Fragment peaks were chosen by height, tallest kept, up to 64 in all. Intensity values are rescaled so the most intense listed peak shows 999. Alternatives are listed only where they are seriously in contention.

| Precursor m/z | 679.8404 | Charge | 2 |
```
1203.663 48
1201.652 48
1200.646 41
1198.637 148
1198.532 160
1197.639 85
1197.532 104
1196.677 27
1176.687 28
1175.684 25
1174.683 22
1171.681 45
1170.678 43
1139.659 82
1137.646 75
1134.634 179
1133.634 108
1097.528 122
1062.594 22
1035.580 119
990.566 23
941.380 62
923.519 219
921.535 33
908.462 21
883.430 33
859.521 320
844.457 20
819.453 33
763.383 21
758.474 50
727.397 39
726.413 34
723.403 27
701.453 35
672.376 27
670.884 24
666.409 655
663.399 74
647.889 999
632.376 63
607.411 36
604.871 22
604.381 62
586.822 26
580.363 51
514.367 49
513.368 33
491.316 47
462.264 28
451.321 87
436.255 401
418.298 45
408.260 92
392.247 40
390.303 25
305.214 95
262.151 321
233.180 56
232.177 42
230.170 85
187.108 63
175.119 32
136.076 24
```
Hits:
  [+304.2071]-ISSMC[+57.0215]VDSR (highly likely)
Formula: C48[13C]7H96N14[15N]2O19S2
Calculated mass: 1357.6655 Da
Precursor mass error: +0.6 ppm
Matched intensity: 12%
Observed mass: 1357.666 Da
Stretches of unproven order: S2-M4, V6-D7
Fragment matches:
y1 175.12
y2 262.15
intact tag 305.21
a1 390.30
b1 418.30
b4 723.40
b5 883.43
y8 941.38
b7 1097.53

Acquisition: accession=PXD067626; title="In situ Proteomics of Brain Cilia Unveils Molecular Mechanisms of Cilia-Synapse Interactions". Organism of origin: Mus musculus. Sample conditions: extract: streptavidin-enriched biotinylated proteins; fraction: fraction 6. Digestion enzyme: trypsin. Fragmentation method: HCD.